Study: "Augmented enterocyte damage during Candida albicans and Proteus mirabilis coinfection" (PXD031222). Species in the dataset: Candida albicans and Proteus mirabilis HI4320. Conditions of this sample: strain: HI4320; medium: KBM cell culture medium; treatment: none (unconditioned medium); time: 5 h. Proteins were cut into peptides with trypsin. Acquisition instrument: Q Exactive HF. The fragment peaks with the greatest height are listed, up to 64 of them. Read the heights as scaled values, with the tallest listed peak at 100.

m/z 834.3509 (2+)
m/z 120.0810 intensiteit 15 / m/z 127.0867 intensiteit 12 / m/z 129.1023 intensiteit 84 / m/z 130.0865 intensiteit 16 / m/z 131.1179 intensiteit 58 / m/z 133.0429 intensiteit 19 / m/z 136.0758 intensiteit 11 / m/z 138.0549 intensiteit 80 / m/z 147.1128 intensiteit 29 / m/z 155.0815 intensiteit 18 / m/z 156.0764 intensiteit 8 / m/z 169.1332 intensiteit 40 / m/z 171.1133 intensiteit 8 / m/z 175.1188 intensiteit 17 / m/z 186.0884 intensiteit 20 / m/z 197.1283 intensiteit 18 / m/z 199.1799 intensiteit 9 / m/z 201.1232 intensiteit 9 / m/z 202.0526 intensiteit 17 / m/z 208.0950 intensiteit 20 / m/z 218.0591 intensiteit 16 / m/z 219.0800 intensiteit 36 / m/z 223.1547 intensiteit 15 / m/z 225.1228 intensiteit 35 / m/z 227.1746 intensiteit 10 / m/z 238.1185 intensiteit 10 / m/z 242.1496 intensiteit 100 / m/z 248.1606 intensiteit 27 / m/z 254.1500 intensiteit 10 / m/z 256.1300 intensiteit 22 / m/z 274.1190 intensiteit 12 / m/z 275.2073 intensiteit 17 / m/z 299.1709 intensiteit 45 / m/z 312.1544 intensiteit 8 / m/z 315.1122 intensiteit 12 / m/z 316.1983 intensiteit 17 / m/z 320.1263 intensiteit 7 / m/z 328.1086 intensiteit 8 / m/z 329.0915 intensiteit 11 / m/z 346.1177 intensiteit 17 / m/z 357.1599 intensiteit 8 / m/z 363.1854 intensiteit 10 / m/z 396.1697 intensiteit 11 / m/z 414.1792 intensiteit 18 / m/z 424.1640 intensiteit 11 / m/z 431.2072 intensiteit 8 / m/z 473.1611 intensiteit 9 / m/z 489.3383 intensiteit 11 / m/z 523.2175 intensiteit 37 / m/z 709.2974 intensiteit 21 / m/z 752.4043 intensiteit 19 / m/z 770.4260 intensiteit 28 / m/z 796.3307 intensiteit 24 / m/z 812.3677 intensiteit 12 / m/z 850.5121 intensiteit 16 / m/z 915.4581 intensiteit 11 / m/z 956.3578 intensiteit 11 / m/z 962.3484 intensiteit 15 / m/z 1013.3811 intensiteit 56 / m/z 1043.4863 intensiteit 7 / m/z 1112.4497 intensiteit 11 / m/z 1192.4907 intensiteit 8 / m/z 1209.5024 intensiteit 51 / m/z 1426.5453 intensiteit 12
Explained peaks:
y1 +K: 147.1128
y2 +T: 248.1606
y3 +D: 363.1854
y4 +C(cam): 523.2175
y5 +W: 709.2974
y6 +S: 796.3307
y7 +C(cam): 956.3578
y8 +G: 1013.3811
y9 +V: 1112.4497
y10 +P: 1209.5024
y12 +GC(cam): 1426.5453
b2 +LQ: 242.1496
b3 +G: 299.1709
y1-H2O: 129.1023
y1-NH3: 130.0865
b2-NH3: 225.1228
int(PVG): 254.1500
int(GC(cam)P): 315.1122
int(QGC(cam)): 346.1177
int(C(cam)PV): 357.1599
int(GC(cam)PV): 414.1792
immonium C(cam): 133.0429
Candidate: LQGC(cam)PVGC(cam)SWC(cam)DTK (prob. 99%)
Mods: carbamidomethylation on C4, carbamidomethylation on C8 and carbamidomethylation on C11
Chemical formula: C68H106N20O23S3
Precursor mass error: -1.8 ppm
Explained intensity: 48%
Bond coverage: 12 of 13
From protein: 7-carboxy-7-deazaguanine synthase (queE, B4F237)
Location: 28-41
Order taken from the database: L1-Q2